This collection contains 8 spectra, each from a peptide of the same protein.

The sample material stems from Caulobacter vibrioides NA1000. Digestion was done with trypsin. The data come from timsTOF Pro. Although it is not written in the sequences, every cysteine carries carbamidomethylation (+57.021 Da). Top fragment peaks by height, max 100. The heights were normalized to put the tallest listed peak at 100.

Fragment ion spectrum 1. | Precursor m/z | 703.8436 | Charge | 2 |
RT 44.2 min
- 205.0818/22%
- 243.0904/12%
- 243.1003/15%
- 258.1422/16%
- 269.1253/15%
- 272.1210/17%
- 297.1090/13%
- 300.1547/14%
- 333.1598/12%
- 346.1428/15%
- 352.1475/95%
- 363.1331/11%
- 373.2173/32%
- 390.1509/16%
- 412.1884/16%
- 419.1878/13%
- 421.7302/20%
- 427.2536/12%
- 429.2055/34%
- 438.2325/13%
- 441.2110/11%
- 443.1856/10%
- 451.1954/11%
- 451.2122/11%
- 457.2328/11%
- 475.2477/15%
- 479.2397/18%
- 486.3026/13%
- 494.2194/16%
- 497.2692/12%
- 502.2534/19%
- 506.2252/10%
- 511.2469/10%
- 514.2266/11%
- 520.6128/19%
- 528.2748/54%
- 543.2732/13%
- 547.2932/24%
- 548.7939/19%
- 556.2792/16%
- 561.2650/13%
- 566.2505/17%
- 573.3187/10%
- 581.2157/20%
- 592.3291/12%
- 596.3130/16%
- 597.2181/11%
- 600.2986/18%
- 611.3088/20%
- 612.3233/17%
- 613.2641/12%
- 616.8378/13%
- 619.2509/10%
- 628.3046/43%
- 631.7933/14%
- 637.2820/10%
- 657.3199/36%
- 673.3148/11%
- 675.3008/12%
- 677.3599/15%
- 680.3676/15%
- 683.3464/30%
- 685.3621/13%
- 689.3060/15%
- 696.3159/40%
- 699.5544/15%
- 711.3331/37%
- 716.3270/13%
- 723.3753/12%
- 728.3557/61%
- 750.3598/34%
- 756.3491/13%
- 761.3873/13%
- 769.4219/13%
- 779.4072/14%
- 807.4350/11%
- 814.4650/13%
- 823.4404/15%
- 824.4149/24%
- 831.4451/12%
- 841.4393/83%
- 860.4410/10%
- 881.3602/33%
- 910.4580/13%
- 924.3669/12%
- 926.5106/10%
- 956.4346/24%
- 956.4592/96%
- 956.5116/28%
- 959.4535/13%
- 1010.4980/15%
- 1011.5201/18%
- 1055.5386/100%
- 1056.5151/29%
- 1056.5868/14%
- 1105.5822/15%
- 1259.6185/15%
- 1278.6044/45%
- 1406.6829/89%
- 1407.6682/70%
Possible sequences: {"TLQNAEAIDVFGE": "99%"}
Peak identities:
b10+: 1055.5386
b9+: 956.4592
y3+: 352.1475
b8+: 841.4393
b7+: 728.3557
b5+: 528.2748
b7-NH3+: 711.3331
b6+: 657.3199
y7+: 750.3598
b8-NH3+: 824.4149
y2+: 205.0818
int AEA: 272.1210
y5+: 566.2505
b8-H2O+: 823.4404
b12+: 1259.6185
int AID: 300.1547
int DVFG: 419.1878
y4+: 451.2122
b4+: 457.2328
b5-NH3+: 511.2469
int QNAE: 443.1856

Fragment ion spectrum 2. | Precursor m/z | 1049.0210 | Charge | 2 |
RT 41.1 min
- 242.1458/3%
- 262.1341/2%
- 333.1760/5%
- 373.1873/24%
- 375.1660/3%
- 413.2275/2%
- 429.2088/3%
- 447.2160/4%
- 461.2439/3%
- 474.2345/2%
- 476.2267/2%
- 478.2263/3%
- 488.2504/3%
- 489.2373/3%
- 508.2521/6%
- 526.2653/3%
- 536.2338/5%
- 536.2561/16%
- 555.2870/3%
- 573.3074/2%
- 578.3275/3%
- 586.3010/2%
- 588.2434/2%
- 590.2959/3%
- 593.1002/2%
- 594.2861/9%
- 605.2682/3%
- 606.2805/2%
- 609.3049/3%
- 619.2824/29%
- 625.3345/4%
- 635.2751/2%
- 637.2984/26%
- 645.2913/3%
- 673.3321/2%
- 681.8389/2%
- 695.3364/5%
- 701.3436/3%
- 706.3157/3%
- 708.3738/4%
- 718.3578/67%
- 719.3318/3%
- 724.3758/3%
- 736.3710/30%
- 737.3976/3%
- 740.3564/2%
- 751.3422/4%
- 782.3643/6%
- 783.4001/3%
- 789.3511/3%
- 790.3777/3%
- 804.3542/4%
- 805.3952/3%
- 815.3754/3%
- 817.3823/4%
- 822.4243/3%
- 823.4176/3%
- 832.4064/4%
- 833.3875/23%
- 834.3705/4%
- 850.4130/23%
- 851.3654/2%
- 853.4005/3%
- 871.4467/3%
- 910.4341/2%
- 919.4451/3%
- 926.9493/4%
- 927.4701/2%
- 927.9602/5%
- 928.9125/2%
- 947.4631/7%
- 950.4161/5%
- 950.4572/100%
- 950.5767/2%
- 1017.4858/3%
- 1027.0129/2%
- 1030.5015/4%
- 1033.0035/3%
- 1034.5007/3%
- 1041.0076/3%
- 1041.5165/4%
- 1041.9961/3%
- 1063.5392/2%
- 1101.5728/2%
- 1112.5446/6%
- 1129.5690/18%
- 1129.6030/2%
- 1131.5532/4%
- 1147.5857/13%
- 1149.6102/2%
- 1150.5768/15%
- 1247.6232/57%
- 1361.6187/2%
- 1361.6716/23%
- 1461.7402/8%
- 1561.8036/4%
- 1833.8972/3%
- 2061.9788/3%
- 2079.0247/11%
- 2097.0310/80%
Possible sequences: {"MLQYTVNPSIPASTFNADK": "99%"}
Peak identities:
y9+: 950.4572
prec+: 2097.0310
b6-H2O+: 718.3578
y12+: 1247.6232
b6+: 736.3710
b5-H2O+: 619.2824
b5+: 637.2984
b3+: 373.1873
b7+: 850.4130
y13+: 1361.6716
b7-NH3+: 833.3875
b10-H2O+: 1129.5690
b4+: 536.2561
y11+: 1150.5768
b10+: 1147.5857
y5+: 594.2861
b8+: 947.4631
y7+: 782.3643
y6+: 695.3364
y3+: 333.1760
y15+: 1561.8036
a6+: 708.3738
b7-H2O+: 832.4064
y17++: 926.9493
y4+: 447.2160
a5+: 609.3049
y8+: 853.4005
b9-NH3+: 1017.4858
int YTVN: 478.2263
y4-H2O+: 429.2088
b9+: 1034.5007
b6-NH3+: 719.3318
y10+: 1063.5392

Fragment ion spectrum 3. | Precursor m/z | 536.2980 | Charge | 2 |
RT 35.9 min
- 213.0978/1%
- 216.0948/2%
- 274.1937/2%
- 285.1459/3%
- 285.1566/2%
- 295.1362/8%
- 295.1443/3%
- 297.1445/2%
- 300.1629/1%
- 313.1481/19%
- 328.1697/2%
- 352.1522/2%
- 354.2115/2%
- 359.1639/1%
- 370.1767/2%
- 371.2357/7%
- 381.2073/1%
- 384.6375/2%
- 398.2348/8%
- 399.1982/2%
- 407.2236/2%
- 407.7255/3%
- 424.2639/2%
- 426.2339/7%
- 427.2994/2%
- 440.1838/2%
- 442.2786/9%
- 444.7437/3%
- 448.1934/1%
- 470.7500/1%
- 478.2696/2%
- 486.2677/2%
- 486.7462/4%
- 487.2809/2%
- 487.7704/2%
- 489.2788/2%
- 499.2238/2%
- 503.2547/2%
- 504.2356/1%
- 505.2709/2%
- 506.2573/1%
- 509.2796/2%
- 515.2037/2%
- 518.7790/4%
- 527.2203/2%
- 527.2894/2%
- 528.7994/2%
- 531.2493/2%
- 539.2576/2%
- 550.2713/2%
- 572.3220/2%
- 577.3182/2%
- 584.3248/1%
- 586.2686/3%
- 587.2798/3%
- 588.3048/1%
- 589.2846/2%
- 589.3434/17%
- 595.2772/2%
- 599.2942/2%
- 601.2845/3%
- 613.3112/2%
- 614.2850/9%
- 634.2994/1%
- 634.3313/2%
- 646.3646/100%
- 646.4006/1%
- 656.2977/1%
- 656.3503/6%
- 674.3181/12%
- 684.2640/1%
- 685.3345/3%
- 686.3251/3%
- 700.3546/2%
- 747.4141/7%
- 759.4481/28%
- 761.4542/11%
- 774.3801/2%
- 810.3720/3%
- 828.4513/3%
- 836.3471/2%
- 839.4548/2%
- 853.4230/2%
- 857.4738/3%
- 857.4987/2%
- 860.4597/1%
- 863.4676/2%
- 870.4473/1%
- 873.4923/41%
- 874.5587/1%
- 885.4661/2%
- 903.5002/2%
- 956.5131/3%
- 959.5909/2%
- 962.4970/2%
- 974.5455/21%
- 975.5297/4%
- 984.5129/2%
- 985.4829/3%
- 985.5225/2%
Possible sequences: {"PTNIGFAPVR": "99%"}
Peak identities:
y6+: 646.3646
y8+: 873.4923
y7+: 759.4481
y9+: 974.5455
b3+: 313.1481
y5+: 589.3434
y4+: 442.2786
b3-H2O+: 295.1362
b4+: 426.2339
y3+: 371.2357
y9-H2O+: 956.5131
y3-NH3+: 354.2115
prec-H2O++: 527.2894
y9++: 487.7704
int TN: 216.0948
y5-NH3+: 572.3220
y4-H2O+: 424.2639
a3+: 285.1566

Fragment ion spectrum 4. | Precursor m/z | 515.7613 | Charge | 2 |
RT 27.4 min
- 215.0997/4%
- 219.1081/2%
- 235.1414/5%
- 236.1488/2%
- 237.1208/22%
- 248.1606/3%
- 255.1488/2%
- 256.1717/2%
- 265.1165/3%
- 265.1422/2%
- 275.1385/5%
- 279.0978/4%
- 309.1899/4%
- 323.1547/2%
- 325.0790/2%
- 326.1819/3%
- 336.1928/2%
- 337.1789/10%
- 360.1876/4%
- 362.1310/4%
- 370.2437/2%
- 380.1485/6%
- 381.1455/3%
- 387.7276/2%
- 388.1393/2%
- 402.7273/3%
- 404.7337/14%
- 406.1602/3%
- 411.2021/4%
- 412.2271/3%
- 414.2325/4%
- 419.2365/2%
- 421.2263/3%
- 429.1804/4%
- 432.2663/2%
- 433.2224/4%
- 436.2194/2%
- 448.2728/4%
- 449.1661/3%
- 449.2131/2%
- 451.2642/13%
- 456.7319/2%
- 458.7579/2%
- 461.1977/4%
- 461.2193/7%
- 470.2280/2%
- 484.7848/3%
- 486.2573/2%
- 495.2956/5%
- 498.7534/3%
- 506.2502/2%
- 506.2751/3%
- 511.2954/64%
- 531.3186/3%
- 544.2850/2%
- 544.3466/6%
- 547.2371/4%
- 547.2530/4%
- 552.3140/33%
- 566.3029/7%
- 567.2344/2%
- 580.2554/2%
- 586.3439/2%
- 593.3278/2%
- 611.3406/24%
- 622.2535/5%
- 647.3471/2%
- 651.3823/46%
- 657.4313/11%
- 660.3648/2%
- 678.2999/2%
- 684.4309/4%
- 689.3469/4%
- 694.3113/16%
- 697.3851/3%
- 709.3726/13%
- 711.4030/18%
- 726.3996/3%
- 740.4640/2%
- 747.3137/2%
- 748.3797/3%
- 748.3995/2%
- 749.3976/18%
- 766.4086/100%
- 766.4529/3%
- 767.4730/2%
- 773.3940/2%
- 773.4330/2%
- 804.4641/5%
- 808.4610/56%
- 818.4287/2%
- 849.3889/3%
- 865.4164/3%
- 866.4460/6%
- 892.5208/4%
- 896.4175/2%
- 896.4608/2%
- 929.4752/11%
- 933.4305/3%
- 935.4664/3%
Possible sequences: {"TYDVTLYR": "98%"}
Peak identities:
y6+: 766.4086
y5+: 651.3823
y4+: 552.3140
a2+: 237.1208
y6-NH3+: 749.3976
y3+: 451.2642
y7+: 929.4752
b3+: 380.1485
b3-H2O+: 362.1310
b4-H2O+: 461.1977
b2+: 265.1165
b5+: 580.2554
y6-H2O+: 748.3995
y7-NH3++: 456.7319

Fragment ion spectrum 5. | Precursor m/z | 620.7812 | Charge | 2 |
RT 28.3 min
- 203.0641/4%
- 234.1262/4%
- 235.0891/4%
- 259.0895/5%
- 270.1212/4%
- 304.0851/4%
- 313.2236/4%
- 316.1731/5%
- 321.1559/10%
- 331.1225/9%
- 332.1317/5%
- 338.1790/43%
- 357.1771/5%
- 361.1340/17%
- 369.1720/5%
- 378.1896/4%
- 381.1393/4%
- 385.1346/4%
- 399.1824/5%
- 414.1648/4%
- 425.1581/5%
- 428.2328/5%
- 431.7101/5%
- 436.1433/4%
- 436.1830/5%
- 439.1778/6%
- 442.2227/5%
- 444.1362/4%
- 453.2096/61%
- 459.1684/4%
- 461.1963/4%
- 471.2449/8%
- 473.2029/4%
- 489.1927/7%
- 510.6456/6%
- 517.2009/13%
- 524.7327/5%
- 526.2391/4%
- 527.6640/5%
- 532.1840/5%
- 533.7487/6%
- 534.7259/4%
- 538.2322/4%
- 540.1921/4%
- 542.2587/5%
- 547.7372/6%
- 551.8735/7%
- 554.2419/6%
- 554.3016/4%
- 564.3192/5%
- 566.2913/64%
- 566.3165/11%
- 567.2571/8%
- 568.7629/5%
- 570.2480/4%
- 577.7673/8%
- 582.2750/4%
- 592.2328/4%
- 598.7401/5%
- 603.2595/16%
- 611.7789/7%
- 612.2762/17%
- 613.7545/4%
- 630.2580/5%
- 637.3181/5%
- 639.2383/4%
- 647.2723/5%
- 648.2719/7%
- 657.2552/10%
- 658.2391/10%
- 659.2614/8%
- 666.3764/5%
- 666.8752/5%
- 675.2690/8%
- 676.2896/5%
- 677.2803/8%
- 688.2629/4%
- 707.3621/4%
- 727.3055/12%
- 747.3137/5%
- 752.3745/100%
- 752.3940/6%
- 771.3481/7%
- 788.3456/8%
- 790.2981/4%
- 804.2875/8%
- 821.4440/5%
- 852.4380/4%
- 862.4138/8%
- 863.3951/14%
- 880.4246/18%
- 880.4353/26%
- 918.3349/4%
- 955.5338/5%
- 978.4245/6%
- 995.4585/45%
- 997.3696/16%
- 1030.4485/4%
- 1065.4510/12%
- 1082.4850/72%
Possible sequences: {"SASDQWIDYR": "99%"}
Peak identities:
y5+: 752.3745
y8+: 1082.4850
y4+: 566.2913
y3+: 453.2096
y7+: 995.4585
y2+: 338.1790
y6+: 880.4353
b4+: 361.1340
prec-NH3++: 612.2762
y6-NH3+: 863.3951
int SDQW: 517.2009
y8-NH3+: 1065.4510
b6-H2O+: 657.2552
b6-NH3+: 658.2391
y2-NH3+: 321.1559
int SDQ: 331.1225
y6-H2O+: 862.4138
b7+: 788.3456
b6+: 675.2690
prec-H2O++: 611.7789
b5+: 489.1927
y7-NH3+: 978.4245
y3-NH3+: 436.1830
a6+: 647.2723
y9-NH3++: 568.7629
y6-H2O++: 431.7101
a5+: 461.1963
int SD: 203.0641

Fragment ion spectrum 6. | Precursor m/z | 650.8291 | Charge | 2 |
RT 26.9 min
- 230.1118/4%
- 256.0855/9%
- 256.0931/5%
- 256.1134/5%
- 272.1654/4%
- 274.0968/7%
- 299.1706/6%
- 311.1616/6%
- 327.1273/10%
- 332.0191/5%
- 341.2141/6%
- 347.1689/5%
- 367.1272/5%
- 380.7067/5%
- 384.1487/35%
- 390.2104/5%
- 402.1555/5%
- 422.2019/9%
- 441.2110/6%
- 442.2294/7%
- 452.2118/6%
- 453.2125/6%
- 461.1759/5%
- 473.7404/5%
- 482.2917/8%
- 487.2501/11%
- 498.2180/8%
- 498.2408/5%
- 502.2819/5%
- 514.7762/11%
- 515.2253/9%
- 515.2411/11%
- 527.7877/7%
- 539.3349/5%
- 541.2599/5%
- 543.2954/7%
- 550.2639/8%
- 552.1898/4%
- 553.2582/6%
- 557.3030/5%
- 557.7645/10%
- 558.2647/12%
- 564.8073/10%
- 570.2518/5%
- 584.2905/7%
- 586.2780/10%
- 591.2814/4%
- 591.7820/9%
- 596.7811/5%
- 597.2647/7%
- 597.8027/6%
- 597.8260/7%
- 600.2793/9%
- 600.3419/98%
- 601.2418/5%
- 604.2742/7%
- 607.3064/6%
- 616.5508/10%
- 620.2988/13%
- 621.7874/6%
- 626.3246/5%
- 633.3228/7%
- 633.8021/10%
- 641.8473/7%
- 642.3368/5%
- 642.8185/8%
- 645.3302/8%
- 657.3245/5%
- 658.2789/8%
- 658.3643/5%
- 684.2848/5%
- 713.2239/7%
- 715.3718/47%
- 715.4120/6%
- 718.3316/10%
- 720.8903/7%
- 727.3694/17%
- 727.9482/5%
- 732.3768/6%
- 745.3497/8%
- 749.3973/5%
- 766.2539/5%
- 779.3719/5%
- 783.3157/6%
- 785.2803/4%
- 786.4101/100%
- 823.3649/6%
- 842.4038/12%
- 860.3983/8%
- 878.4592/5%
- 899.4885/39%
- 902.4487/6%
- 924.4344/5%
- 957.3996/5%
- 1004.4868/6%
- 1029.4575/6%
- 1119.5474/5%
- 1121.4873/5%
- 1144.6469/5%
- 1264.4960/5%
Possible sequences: {"GDTQIADPLNTR": "99%"}
Peak identities:
y7+: 786.4101
y5+: 600.3419
y6+: 715.3718
y8+: 899.4885
b4-H2O+: 384.1487
a5+: 487.2501
b5+: 515.2411
y10++: 564.8073
b6+: 586.2780
b5-NH3+: 498.2180
b3+: 274.0968
y3+: 390.2104
b7-NH3+: 684.2848
b4+: 402.1555
b3-H2O+: 256.0931

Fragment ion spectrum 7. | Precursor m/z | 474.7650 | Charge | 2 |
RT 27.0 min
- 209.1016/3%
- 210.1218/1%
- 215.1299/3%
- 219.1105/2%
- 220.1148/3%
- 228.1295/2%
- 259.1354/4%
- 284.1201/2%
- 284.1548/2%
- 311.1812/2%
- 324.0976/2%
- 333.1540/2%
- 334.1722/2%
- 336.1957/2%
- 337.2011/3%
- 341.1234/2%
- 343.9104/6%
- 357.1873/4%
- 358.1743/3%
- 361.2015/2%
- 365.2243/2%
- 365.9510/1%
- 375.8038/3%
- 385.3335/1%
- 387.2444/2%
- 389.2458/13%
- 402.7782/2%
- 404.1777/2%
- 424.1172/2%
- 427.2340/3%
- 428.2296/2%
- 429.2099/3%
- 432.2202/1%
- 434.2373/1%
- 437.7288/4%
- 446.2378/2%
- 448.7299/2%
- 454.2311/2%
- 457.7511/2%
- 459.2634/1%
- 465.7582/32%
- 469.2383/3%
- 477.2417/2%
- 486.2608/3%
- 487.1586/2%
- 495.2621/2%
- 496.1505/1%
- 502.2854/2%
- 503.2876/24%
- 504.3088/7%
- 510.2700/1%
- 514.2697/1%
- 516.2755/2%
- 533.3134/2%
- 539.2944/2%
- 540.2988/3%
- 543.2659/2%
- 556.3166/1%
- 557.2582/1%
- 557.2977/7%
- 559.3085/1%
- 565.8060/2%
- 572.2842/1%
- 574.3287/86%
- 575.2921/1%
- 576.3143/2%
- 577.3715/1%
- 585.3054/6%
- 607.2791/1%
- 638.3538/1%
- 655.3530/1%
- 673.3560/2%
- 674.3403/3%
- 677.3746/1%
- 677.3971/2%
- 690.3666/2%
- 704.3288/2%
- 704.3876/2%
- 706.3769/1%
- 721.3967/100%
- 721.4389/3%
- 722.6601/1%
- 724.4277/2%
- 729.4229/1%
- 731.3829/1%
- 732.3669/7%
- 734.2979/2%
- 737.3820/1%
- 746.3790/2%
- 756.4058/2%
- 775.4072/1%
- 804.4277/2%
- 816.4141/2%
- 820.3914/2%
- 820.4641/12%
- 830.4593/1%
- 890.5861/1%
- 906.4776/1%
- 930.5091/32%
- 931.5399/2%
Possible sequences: {"QVFANLTR": "99%"}
Peak identities:
y6+: 721.3967
y5+: 574.3287
prec-H2O++: 465.7582
y4+: 503.2876
y3+: 389.2458
y7+: 820.4641
y5-NH3+: 557.2977
b3-H2O+: 357.1873
y2-NH3+: 259.1354
y4-NH3+: 486.2608
b3-NH3+: 358.1743
b4-NH3+: 429.2099
b4+: 446.2378
b4-H2O+: 428.2296
int FAN: 333.1540
y6++: 361.2015
b7-H2O+: 756.4058
int FA: 219.1105
b2-H2O+: 210.1218
b6-H2O+: 655.3530
y5-H2O+: 556.3166
int VFAN: 432.2202

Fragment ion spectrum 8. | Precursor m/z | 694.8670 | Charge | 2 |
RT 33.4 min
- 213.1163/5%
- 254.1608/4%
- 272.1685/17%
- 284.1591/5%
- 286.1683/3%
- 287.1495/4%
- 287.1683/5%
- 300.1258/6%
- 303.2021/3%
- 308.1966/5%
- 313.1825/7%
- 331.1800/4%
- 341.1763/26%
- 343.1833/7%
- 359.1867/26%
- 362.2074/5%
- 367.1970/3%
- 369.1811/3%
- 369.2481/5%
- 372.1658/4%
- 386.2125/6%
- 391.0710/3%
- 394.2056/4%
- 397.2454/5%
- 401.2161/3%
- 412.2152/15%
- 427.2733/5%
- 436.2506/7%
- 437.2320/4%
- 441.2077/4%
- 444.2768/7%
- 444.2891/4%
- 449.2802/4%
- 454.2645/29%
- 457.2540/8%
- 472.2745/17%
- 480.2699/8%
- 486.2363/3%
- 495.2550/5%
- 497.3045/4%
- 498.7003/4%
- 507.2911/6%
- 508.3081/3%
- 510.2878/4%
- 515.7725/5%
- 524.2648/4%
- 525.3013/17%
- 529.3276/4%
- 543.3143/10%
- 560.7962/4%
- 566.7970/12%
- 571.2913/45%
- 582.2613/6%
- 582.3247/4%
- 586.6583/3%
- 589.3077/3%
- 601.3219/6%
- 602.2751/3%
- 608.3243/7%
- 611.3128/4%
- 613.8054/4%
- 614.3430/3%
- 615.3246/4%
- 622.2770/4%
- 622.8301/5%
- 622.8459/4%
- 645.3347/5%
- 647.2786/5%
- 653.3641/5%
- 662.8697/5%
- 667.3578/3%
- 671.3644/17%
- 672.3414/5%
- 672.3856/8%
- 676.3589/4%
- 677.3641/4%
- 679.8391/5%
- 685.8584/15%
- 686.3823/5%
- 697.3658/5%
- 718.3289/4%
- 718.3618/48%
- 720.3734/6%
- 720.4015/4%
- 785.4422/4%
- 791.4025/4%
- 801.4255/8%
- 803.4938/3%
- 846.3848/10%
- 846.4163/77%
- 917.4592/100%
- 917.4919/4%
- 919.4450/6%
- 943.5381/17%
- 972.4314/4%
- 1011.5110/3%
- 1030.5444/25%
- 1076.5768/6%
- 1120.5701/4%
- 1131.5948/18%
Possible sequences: {"GSLTLAQFNANPR": "99%"}
Peak identities:
y8+: 917.4592
y7+: 846.4163
y6+: 718.3618
y5+: 571.2913
b5-H2O+: 454.2645
b4-H2O+: 341.1763
b4+: 359.1867
y9+: 1030.5444
y10+: 1131.5948
b7+: 671.3644
y2+: 272.1685
b5+: 472.2745
b6-H2O+: 525.3013
prec-H2O++: 685.8584
b6+: 543.3143
b8-NH3+: 801.4255
y4+: 457.2540
a5+: 444.2768
y3+: 386.2125
y9++: 515.7725
b7-H2O+: 653.3641
y11++: 622.8459
y2-H2O+: 254.1608
y3-NH3+: 369.1811

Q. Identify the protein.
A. TonB dependent receptor (CCNA_03615, A0A0H3CDK2).

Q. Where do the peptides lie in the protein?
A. GDTQIADPLNTR (136-147), GSLTLAQFNANPR (262-274), TLQNAEAIDVFGE (383-395), QVFANLTR (457-464), PTNIGFAPVR (476-485), TYDVTLYR (504-511), MLQYTVNPSIPASTFNADK (518-536), SASDQWIDYR (607-616).

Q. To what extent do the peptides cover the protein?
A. 93 of 686 residues, which is 14%.